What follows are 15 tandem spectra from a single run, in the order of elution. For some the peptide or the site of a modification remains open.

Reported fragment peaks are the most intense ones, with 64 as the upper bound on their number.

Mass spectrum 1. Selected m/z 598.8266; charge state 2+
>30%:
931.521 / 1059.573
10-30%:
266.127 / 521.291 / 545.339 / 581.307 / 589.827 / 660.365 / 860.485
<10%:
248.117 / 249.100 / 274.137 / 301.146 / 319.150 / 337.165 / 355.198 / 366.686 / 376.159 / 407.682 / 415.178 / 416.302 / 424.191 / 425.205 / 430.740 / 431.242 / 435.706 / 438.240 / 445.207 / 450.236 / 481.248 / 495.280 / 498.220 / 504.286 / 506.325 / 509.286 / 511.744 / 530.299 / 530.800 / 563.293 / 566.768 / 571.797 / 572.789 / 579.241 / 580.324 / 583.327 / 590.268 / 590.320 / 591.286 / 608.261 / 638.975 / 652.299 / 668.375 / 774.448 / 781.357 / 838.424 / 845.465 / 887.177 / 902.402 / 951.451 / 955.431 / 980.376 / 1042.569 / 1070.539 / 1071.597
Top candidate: HQASIN(deam)ELKR
Chance of being right: 99%
Formula: C50H85N17O17
Intensity explained: 70%
Peak identities:
- 248.117: b2-H2O
- 249.100: b2-NH3
- 266.127: b2
- 319.150: b3-H2O
- 337.165: b3
- 416.302: y3
- 424.191: b4
- 430.740: y7++
- 521.291: y9-H2O++
- 530.299: y9++
- 530.800: y9++ 13C
- 545.339: y4
- 589.827: precursor-H2O++
- 590.320: precursor-NH3++
- 652.299: b6
- 660.365: y5
- 781.357: b7
- 860.485: y7
- 931.521: y8
- 1042.569: y9-NH3
- 1059.573: y9

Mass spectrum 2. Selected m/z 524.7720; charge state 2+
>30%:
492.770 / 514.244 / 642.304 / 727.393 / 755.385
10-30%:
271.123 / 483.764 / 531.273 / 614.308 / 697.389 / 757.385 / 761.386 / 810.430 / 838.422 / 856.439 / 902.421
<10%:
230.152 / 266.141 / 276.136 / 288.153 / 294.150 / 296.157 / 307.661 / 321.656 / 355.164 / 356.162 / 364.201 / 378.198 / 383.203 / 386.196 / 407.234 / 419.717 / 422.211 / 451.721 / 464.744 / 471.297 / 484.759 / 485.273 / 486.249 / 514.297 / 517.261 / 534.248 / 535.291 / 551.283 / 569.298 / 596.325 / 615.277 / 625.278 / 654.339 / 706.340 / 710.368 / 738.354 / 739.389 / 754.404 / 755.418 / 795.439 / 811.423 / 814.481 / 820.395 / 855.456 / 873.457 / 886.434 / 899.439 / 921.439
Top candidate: MRPEQIM(ox)K
Chance of being right: 98%
Formula: C43H77N13O13S2
Intensity explained: 75%
Peak identities:
- 230.152: y2-CH4SO
- 271.123: b2-NH3
- 276.136: y2-H2O
- 288.153: b2
- 294.150: y2
- 321.656: b5++
- 355.164: int(PEQ)
- 378.198: b6++
- 383.203: int(RPE)
- 407.234: y3
- 451.721: b7++
- 471.297: y4-CH4SO
- 486.249: a4
- 492.770: precursor-CH4SO++
- 514.244: b4
- 535.291: y4
- 614.308: a5
- 615.277: int(PEQIM(ox))
- 625.278: b5-NH3
- 642.304: b5
- 697.389: y6-CH4SO
- 727.393: a6
- 738.354: b6-NH3
- 755.385: b6
- 761.386: y6
- 838.422: b7-CH4SO
- 902.421: b7

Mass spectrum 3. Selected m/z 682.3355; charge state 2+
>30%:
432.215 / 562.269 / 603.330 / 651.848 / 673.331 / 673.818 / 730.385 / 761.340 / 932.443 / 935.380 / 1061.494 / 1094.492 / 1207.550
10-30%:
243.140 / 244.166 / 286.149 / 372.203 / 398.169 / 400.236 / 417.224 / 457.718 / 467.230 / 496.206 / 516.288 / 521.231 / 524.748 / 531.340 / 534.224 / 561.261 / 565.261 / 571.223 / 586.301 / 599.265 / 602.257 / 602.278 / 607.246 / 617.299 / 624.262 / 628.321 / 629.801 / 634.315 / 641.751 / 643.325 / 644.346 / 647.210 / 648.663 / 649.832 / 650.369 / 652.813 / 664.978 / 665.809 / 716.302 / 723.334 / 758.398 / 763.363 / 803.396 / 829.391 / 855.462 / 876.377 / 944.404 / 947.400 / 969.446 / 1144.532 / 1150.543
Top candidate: (fo)-KLFADAEEEQR
Chance of being right: 80%
Other possibilities: K(fo)LFADAEEEQR - 5%
These differ only in where the modification sits.
Peak identities under the best match:
- 286.149: y2-NH3
- 432.215: y3
- 457.718: b8-H2O++
- 561.261: y4
- 673.331: precursor-H2O++
- 673.818: precursor-NH3++
- 761.340: y6
- 803.396: b7
- 876.377: y7
- 932.443: b8
- 947.400: y8
- 1061.494: b9
- 1094.492: y9
- 1207.550: y10

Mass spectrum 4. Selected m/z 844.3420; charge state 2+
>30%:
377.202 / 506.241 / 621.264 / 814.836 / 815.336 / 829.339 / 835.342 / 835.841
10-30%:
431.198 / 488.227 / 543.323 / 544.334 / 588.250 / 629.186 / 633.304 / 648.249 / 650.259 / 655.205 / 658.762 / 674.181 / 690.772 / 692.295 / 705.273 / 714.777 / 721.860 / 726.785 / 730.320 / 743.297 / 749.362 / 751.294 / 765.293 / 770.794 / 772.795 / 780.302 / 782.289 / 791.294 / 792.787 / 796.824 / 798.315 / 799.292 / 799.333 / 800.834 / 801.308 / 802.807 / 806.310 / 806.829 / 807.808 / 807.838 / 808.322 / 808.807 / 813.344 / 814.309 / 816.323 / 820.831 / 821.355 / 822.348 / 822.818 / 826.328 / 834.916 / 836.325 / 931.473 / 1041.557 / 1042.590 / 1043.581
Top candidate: LEEEGQSLKDEMAR, carrying an iron(III) ion in place of three protons (+52.911 Da) at an undetermined site
Chance of being right: 40%
Peak identities:
- 377.202: y3
- 488.227: y4-H2O
- 506.241: y4
- 621.264: y5
- 658.762: y11++
- 714.777: y12-NH3++
- 749.362: y6
- 835.342: precursor-H2O++
- 835.841: precursor-NH3++
- 931.473: y8-H2O

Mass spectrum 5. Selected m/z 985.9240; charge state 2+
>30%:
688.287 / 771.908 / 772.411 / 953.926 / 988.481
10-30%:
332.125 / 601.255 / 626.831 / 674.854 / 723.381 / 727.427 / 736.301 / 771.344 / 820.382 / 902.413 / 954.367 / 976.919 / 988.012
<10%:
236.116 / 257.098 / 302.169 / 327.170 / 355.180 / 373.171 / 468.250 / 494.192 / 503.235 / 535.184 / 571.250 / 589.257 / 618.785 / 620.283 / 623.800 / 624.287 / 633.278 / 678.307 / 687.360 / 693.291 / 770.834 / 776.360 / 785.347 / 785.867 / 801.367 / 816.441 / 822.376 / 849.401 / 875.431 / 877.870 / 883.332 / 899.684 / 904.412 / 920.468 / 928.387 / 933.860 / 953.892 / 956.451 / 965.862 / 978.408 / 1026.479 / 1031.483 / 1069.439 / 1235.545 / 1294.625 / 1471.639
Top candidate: (fo)-GFDVASMM(ox)SVTLSC(pam)DHR
Chance of being right: 25%
Other possibilities: GFDVAS(fo)MM(ox)SVTLSC(pam)DHR - 5%
These differ only in where the modification sits.
Peak identities under the best match:
- 601.255: y4
- 688.287: y5
- 736.301: b7
- 801.367: y6
- 883.332: b8
- 902.413: y7
- 953.926: precursor-CH4SO++
- 976.919: precursor-H2O++
- 1069.439: b10
- 1235.545: y10

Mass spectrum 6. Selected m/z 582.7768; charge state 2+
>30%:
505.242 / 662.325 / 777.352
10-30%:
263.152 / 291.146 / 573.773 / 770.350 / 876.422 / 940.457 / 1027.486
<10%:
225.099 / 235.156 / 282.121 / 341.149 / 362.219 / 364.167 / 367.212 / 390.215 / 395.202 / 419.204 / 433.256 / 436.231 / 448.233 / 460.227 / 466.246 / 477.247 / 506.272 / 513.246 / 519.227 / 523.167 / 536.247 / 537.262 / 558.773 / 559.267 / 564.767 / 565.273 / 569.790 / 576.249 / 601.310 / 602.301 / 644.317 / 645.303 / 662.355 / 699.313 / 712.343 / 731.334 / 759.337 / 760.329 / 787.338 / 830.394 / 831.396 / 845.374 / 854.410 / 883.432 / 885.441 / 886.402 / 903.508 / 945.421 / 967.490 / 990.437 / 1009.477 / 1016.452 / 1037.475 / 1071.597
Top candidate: HSGLAYTMER
Chance of being right: 99%
Formula: C49H77N15O16S
Intensity explained: 31%
Peak identities:
- 225.099: b2
- 282.121: b3
- 341.149: y5-H2O++
- 395.202: b4
- 448.233: b5-H2O
- 466.246: b5
- 505.242: y9-H2O++
- 519.227: y4-NH3
- 536.247: y4
- 573.773: precursor-H2O++
- 699.313: y5
- 712.343: b7-H2O
- 770.350: y6
- 883.432: y7
- 940.457: y8
- 990.437: b9
- 1009.477: y9-H2O
- 1027.486: y9

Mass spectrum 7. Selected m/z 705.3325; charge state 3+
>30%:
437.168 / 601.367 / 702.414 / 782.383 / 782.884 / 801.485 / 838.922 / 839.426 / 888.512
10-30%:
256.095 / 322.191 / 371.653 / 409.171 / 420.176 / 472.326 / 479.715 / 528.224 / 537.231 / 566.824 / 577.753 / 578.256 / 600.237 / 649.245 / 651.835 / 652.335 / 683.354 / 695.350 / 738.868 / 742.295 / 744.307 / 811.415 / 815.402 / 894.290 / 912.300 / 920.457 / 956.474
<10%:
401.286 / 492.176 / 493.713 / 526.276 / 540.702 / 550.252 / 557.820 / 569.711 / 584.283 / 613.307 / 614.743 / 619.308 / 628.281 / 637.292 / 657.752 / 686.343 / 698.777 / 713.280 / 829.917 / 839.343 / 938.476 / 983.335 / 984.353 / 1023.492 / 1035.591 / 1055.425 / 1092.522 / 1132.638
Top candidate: DSAYISSSPLGSHQVFDFR at M+1
Chance of being right: 80%
Peak identities:
- 256.095: b3-H2O
- 322.191: y2
- 409.171: a4
- 437.168: b4
- 550.252: b5
- 584.283: y4
- 651.835: y11++
- 652.335: y11++ 13C
- 683.354: y5
- 686.343: y12-H2O++
- 695.350: y12++
- 738.868: y13++
- 782.383: y14++
- 782.884: y14++ 13C
- 811.415: y6
- 829.917: y15-H2O++
- 838.922: y15++
- 839.426: y15++ 13C
- 920.457: y16++
- 1092.522: y9

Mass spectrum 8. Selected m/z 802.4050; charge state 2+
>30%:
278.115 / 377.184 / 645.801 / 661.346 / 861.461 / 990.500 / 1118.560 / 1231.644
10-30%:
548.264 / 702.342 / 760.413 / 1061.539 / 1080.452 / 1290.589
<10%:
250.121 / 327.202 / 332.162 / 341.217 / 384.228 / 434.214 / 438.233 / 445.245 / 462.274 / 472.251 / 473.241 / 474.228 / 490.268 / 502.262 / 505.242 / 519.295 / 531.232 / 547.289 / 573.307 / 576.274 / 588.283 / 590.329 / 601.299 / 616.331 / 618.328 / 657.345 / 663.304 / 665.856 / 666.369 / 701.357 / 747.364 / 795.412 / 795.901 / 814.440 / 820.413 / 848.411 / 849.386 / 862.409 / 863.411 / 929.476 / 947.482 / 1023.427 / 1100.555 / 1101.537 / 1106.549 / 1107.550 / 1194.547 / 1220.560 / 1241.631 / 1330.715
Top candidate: SLLPLGC(pam)WSADSQR
Chance of being right: 90%
Formula: C69H110N20O22S
Intensity explained: 14%
Peak identities:
- 505.242: y4
- 576.274: y5
- 645.801: y11++
- 663.304: y6
- 702.342: y12++
- 849.386: y7
- 1023.427: y8
- 1080.452: y9
- 1290.589: y11

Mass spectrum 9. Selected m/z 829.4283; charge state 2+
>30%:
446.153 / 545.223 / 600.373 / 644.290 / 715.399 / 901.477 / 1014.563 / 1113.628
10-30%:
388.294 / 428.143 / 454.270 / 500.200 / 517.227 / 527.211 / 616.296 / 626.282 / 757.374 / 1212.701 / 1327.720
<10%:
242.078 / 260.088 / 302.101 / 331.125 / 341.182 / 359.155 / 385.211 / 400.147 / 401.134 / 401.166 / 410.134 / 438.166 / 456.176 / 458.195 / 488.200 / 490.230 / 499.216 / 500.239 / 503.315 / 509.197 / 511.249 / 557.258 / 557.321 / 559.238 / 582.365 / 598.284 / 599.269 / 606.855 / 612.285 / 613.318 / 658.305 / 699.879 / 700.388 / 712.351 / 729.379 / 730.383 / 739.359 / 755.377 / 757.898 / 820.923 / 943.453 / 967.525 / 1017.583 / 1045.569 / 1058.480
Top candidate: GSDADVVIWDPDKLK
Chance of being right: 99%
Formula: C74H116N18O25
Intensity explained: 83%
Peak identities:
- 242.078: b3-H2O
- 260.088: b3
- 302.101: int(DAD)
- 331.125: b4
- 341.182: int(PDK)
- 385.211: int(ADVV)
- 388.294: y3
- 401.166: int(DADV)
- 428.143: b5-H2O
- 446.153: b5
- 454.270: int(PDKL)
- 503.315: y4
- 517.227: a6
- 527.211: b6-H2O
- 545.223: b6
- 557.321: y9++
- 582.365: y5-H2O
- 600.373: y5
- 606.855: y10++
- 616.296: a7
- 626.282: b7-H2O
- 644.290: b7
- 699.879: y12++
- 715.399: y6
- 729.379: a8
- 739.359: b8-H2O
- 757.374: b8
- 820.923: precursor-NH3++
- 901.477: y7
- 943.453: b9
- 1014.563: y8
- 1058.480: b10
- 1113.628: y9
- 1212.701: y10
- 1327.720: y11

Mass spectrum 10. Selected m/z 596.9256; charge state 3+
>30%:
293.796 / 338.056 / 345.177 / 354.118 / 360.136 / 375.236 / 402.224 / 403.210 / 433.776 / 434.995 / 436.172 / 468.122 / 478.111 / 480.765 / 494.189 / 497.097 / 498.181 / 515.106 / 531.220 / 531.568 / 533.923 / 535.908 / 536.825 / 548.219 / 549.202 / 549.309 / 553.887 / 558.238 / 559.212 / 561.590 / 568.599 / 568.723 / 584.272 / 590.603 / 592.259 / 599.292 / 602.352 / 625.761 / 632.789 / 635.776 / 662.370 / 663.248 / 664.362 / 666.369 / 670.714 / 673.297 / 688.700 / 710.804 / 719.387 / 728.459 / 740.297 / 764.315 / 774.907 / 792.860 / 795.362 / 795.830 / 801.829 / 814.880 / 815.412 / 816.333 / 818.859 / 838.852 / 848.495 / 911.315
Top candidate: EWYDKYGPGSGDGGSGR at M+1
Chance of being right: 55%
Peak identities:
- 531.220: y6-NH3
- 592.259: b10++

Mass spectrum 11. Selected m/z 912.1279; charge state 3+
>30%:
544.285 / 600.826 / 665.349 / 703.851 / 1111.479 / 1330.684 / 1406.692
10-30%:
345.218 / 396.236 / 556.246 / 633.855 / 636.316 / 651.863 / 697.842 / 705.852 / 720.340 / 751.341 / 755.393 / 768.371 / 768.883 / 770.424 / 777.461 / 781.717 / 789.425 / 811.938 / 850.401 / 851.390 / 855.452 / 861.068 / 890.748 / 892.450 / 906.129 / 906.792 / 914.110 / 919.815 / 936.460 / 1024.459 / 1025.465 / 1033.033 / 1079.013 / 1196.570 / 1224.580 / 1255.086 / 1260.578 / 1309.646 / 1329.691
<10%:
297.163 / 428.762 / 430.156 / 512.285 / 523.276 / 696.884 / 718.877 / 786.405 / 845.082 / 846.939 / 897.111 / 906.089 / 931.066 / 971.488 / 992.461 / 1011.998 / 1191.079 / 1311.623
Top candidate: ISN(deam)GGLEEGKPVDLVLSC(pam)VDNFEAR at M+1
Chance of being right: 90%
Formula: C117H189N31O42S
Intensity explained: 21%
Peak identities:
- 556.246: y9++
- 636.316: y5
- 705.852: b14++
- 718.877: y12++
- 751.341: y6
- 755.393: b15++
- 811.938: b16++
- 845.082: y23+++
- 846.939: b17-NH3++
- 850.401: y7
- 855.452: b17++
- 1024.459: y8
- 1025.465: y8 13C
- 1111.479: y9
- 1224.580: y10

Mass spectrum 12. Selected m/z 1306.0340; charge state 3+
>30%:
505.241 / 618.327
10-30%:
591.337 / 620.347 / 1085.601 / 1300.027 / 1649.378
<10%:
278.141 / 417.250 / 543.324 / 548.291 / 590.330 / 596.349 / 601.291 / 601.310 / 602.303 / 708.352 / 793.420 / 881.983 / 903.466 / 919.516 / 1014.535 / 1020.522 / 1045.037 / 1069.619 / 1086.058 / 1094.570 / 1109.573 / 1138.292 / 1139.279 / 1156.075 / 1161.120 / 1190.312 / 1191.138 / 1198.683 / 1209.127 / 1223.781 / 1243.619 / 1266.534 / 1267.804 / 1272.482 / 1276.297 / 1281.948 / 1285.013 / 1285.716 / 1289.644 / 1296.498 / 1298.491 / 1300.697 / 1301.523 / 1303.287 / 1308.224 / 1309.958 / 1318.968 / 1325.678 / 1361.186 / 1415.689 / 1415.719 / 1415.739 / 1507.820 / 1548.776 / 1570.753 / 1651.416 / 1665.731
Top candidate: NSFGVIPSTPLAIHTPLMPNQSIDVSLPLNTLGPVM(ox)K at M+1
Chance of being right: 50%
Other possibilities: NSFGVIPSTPLAIHTPLMPN(deam)QSIDVSLPLNTLGPVM(ox)K - 5%
The 1 Da shift has two readings: isotope or deamidation.
Peak identities under the best match:
- 417.250: int(FGVI)
- 505.241: b5
- 590.330: a6
- 591.337: y11-NH3++
- 601.291: b6-NH3
- 618.327: b6
- 1085.601: y10
- 1198.683: y11
- 1285.716: y12
- 1300.027: precursor-NH3+++
- 1415.739: b27++
- 1649.378: y31++

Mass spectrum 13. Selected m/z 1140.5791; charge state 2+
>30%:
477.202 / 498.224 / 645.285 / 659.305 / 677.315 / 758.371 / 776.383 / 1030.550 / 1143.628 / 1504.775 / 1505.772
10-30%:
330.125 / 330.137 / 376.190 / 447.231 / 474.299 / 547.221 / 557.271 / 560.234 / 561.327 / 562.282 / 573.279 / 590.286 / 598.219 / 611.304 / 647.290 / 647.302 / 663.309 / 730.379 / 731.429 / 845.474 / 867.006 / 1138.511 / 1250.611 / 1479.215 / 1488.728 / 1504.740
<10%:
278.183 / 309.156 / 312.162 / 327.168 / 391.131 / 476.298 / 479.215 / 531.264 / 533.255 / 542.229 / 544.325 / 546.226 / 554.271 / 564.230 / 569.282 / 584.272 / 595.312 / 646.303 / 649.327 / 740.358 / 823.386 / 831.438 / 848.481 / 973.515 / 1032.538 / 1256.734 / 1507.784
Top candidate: DDVFLSVPC(triox)ILGQNGISDLVK
Chance of being right: 85%
Formula: C99H162N24O35S
Intensity explained: 54%
Peak identities:
- 330.125: b3
- 474.299: y4
- 477.202: b4
- 561.327: y5
- 590.286: b5
- 659.305: b6-H2O
- 677.315: b6
- 731.429: y7
- 758.371: b7-H2O
- 776.383: b7
- 845.474: y8
- 973.515: y9
- 1030.550: y10
- 1143.628: y11
- 1250.611: b11
- 1256.734: y12
- 1504.775: y14
- 1505.772: y14 13C

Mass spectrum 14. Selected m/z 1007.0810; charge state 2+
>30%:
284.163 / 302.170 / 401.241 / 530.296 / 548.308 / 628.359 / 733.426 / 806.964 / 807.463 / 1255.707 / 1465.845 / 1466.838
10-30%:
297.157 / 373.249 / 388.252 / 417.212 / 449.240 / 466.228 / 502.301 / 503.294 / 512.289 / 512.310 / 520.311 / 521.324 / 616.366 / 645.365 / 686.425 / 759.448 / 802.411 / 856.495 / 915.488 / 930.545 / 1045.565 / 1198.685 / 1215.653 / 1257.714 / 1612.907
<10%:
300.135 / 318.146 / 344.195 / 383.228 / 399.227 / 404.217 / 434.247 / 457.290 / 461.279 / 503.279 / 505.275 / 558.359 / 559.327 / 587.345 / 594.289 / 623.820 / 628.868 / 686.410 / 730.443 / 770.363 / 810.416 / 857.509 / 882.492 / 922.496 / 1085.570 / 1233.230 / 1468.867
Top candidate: STIVFPLPIDMLQGIIGAK
Chance of being right: 99%
Formula: C94H157N21O25S
Intensity explained: 63%
Peak identities:
- 284.163: b3-H2O
- 302.170: b3
- 344.195: int(VFP)
- 383.228: b4-H2O
- 388.252: y4
- 401.241: b4
- 461.279: int(TIVF)
- 520.311: a5
- 530.296: b5-H2O
- 548.308: b5
- 558.359: y6
- 628.359: y12++
- 645.365: b6
- 686.425: y7
- 733.426: y14++
- 806.964: y15++
- 807.463: y15++ 13C
- 856.495: y16++
- 930.545: y9
- 1045.565: y10
- 1255.707: y12
- 1465.845: y14
- 1466.838: y14 13C
- 1612.907: y15

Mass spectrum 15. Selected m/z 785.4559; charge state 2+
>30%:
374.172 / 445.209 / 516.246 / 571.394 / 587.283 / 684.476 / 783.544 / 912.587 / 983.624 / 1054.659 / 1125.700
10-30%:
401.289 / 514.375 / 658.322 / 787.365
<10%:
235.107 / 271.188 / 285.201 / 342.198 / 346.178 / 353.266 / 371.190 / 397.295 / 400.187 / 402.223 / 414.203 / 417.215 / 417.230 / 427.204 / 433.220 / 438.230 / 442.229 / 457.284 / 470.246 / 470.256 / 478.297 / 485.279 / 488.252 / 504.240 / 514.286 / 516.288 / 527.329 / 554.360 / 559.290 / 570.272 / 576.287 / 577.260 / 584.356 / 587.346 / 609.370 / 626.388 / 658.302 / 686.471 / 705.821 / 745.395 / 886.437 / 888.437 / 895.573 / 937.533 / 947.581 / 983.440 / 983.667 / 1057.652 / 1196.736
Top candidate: (pyro)-EVYAAAAEVLGLILR
Chance of being right: 75%
Peak identities:
- 235.107: int(YA)
- 346.178: a3
- 371.190: int(AAEV)
- 374.172: b3
- 401.289: y3
- 417.215: a4
- 427.204: b4-H2O
- 445.209: b4
- 488.252: a5
- 514.375: y4
- 516.246: b5
- 554.360: y5-NH3
- 559.290: a6
- 571.394: y5
- 587.283: b6
- 658.322: b7
- 684.476: y6
- 783.544: y7
- 787.365: b8
- 886.437: b9
- 895.573: y8-NH3
- 912.587: y8
- 983.624: y9
- 1054.659: y10
- 1125.700: y11
- 1196.736: y12

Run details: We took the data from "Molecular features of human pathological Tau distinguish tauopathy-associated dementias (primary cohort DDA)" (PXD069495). The sample under study is from Homo sapiens. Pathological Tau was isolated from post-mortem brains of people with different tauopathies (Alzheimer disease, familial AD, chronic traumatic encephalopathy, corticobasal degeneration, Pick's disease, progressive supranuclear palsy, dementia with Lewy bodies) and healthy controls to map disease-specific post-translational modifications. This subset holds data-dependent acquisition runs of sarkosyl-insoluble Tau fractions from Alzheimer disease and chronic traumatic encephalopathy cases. Conditions of this sample: material: cerebral cortex; clinical group: chronic traumatic encephalopathy; extract: sarkosyl-insoluble fraction. Protein digestion was performed with trypsin. Spectrometer: timsTOF Pro.